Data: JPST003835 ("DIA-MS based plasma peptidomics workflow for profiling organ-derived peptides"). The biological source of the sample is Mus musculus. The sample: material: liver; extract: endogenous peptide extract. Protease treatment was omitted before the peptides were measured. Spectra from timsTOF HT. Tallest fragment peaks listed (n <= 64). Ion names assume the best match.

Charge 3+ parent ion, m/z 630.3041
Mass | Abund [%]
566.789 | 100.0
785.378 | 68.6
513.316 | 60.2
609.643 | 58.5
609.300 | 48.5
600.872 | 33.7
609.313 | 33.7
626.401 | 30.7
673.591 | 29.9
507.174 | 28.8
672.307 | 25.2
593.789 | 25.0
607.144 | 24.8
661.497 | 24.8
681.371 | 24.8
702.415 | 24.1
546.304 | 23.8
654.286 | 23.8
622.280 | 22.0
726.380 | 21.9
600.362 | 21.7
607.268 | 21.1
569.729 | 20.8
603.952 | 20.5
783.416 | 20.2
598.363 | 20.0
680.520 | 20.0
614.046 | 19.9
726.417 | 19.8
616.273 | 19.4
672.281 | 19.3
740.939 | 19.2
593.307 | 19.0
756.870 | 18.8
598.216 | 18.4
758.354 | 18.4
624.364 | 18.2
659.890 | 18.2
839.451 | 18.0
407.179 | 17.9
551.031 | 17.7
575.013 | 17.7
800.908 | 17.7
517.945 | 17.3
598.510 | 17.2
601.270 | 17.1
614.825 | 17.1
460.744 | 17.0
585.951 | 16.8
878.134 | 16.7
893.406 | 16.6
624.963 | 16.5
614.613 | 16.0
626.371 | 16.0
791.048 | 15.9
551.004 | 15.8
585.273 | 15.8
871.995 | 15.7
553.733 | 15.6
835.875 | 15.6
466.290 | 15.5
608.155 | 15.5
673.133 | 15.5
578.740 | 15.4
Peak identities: {"b7": 785.378, "y10^2+": 609.300, "b6": 672.307, "b6-18": 654.286, "b14^2+": 835.875}
Assignment: (+42.01)-ADRDATLWASHEKM(+15.99)LS (confidence 60%)
Measured neutral mass: 1887.890 Da